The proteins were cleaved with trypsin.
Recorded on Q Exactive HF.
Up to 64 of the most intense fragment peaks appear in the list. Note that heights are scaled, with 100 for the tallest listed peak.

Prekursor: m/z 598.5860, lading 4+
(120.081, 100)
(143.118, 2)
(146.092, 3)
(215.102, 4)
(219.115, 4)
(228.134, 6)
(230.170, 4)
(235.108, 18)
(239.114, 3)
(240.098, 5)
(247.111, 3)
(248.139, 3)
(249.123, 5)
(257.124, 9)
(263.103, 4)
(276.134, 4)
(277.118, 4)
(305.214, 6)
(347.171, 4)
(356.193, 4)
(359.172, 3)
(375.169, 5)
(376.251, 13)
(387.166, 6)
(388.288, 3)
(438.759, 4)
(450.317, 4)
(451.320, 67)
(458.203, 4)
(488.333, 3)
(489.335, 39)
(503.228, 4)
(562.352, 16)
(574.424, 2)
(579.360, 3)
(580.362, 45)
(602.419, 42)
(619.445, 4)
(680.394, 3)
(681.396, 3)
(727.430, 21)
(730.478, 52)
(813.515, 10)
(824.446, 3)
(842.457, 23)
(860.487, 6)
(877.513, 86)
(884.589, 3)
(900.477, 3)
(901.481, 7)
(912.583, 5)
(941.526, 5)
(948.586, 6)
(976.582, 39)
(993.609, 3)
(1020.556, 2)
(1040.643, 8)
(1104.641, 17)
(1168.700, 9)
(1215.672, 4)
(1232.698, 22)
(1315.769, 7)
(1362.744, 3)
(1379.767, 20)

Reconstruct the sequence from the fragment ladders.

From precursor m/z 598.5860 and charge 4+, the neutral mass comes to 2390.315 Da.

y-ion series, C-terminus onward, starting at 19.018 (water plus a proton):
y1 451.320: +432.302 = K(+304.21)
y2 580.362: +129.042 = E
y3 727.430: +147.068 = F
y4 842.457: +115.027 = D
y5 941.526: +99.069 = V
Interval from the last y ion to the full peptide (MH+): 1449.80 = unidentified residues

Reading from the N-terminal end, the b series starts at a proton (1.007):
b1 376.251: +375.244 = A with the terminal +304.21
b2 489.335: +113.084 = L/I
b3 602.419: +113.084 = L/I
b4 730.478: +128.059 = Q
b5 877.513: +147.035 = M(+15.99)
b6 976.582: +99.069 = V
b7 1104.641: +128.059 = Q
b8 1232.698: +128.057 = Q
b9 1379.767: +147.069 = F

Joining the ladders at b 1379.767 and y 941.526: 71.04 = A

Matched peptide: [TMTpro]-ALLQM[Oxidation]VQQFAVDFEK[TMTpro]. Calculated mass: 2390.316 Da. The ladders do not distinguish L from I.

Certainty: 99%
Peak labels: F immonium at 120.081, VD internal at 215.102, FA internal at 219.115, VQ internal at 228.134, DF-CO internal at 235.108, M[Oxidation]V internal at 247.111, QF-CO internal at 248.139, FE-CO internal at 249.123, QQ internal at 257.124, DF internal at 263.103, QF internal at 276.134, FE internal at 277.118, intact tag at 305.214, QFA internal at 347.171, VQQ internal at 356.193, QM[Oxidation]V internal at 375.169, b1 at 376.251, y1 at 451.320, b2 at 489.335, QM[Oxidation]VQ internal at 503.228, y2-H2O at 562.352, a3 at 574.424, y2 at 580.362, b3 at 602.419, y3 at 727.430, b4 at 730.478, b5-CH4SO at 813.515, y4-H2O at 824.446, y4 at 842.457, b5-NH3 at 860.487, b5 at 877.513, b6-CH4SO at 912.583, y5 at 941.526, a6 at 948.586, b6 at 976.582, b7-CH4SO at 1040.643, b7 at 1104.641, b8-CH4SO at 1168.700, b8-NH3 at 1215.672, b8 at 1232.698, b9-CH4SO at 1315.769, b9-NH3 at 1362.744, b9 at 1379.767